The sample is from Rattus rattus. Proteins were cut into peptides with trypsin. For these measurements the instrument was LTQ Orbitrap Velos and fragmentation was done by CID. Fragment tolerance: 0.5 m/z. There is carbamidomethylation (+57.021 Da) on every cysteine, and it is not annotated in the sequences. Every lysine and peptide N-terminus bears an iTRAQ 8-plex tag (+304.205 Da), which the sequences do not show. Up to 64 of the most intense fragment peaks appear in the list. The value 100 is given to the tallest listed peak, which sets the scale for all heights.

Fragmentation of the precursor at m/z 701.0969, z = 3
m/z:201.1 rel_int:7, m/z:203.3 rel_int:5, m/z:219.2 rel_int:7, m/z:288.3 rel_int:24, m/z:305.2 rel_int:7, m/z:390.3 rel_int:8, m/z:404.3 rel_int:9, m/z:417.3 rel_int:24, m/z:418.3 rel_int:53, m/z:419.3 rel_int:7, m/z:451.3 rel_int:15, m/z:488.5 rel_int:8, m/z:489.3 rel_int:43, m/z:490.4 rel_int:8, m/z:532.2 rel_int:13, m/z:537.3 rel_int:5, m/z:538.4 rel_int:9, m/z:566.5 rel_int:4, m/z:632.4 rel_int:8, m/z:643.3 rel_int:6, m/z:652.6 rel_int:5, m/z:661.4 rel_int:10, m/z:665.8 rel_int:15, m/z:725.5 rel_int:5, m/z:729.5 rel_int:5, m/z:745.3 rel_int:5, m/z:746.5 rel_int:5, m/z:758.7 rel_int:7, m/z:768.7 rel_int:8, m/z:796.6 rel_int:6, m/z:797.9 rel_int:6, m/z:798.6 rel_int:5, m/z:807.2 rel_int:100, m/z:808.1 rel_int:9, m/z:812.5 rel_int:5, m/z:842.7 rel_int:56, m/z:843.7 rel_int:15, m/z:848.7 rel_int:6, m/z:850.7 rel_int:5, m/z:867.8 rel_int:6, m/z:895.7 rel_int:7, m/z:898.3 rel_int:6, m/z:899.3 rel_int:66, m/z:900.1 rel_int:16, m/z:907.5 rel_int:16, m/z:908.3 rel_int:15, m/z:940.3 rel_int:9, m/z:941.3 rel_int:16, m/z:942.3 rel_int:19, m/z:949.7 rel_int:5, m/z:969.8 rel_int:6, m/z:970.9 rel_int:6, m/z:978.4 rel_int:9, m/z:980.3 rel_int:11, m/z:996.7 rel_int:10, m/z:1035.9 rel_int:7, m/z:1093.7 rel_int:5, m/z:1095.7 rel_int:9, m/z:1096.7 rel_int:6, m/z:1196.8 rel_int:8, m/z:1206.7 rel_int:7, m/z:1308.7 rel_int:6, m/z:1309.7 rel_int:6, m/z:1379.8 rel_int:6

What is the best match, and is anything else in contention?
LAPPLVIKEDEIR
Certainty: 99%

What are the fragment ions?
{"288.3": "y2+", "390.3": "a1+", "417.3": "y3+", "418.3": "b1+", "419.3": "b1+ isotope", "489.3": "b2+", "490.4": "b2+ isotope", "532.2": "y4+", "538.4": "y6-H2O++ or y11+++", "643.3": "y5-H2O+", "661.4": "y5+", "758.7": "y10++", "796.6": "b5+", "807.2": "y11++", "842.7": "y12++", "895.7": "b6+", "907.5": "b11++", "1093.7": "y6+", "1206.7": "y7+"}